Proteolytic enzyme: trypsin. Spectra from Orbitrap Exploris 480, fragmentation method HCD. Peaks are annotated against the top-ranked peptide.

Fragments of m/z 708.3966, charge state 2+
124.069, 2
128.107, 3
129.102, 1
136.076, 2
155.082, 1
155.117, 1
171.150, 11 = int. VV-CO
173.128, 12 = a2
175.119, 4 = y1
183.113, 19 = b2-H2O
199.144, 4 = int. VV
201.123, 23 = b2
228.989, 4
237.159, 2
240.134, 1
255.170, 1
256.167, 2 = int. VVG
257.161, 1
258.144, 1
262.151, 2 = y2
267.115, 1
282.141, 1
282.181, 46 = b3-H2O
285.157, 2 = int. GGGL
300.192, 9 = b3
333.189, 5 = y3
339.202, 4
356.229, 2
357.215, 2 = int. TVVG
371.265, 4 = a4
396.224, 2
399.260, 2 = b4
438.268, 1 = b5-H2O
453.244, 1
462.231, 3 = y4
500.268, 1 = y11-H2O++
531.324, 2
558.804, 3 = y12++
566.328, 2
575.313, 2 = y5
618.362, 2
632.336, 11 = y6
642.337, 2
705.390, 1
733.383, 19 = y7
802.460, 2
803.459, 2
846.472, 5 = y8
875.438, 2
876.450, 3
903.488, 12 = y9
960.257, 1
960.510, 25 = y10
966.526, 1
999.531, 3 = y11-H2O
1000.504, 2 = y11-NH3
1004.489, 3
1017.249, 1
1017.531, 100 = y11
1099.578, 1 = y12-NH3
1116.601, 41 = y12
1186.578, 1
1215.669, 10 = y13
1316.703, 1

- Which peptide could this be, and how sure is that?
  VTVVGGGLTGLEASR (firm, 99%)

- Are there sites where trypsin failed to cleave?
  It has none.

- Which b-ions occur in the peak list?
  b2, b3 and b4.

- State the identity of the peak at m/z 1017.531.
  m/z 1017.531 is labelled y11, which refers to the last 11 residues (GGGLTGLEASR), charge 1+.